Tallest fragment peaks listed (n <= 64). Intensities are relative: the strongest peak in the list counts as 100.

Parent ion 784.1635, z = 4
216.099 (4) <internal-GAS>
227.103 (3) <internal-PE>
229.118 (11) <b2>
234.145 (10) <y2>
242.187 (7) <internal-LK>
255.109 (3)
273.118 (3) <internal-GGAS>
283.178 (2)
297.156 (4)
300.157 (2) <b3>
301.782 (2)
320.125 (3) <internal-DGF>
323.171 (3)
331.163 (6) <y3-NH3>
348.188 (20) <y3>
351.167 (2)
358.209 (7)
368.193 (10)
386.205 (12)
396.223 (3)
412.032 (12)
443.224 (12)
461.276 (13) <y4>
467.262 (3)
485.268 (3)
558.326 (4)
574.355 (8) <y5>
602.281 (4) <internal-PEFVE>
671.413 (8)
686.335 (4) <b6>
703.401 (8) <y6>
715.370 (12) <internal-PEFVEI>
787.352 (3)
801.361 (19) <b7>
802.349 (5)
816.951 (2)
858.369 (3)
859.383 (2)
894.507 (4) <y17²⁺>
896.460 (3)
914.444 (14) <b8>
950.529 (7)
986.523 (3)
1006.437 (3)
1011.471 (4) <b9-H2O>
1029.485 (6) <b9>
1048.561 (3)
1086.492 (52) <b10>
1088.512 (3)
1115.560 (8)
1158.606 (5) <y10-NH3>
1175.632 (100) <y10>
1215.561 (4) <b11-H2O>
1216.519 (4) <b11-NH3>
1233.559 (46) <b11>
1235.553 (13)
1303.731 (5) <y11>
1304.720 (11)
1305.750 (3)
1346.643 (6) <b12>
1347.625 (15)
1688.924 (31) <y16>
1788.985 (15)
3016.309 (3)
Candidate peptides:
- DLAKEEDIDGFLVGGASLKPEFVEIINSK (prob. 99%)
Mods: none | Molecular formula: C141H225N33O47 | Calculated mass: 3132.6231 Da | Mass error: +0.6 ppm | Bonds covered: 17 of 28 | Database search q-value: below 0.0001 | Protein's organism: Sordaria macrospora | Precursor neutral mass: 3132.625 Da | Order taken from the database: D1-L2, K4-E6, G14-L18, P20-V23, S28-K29

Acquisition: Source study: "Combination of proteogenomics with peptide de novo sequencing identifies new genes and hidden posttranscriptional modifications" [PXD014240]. Species sampled: Sordaria macrospora. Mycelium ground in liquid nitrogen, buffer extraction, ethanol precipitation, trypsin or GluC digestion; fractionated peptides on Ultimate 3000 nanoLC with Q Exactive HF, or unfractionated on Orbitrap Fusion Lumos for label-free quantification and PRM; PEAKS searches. Proteins were cut into peptides with trypsin.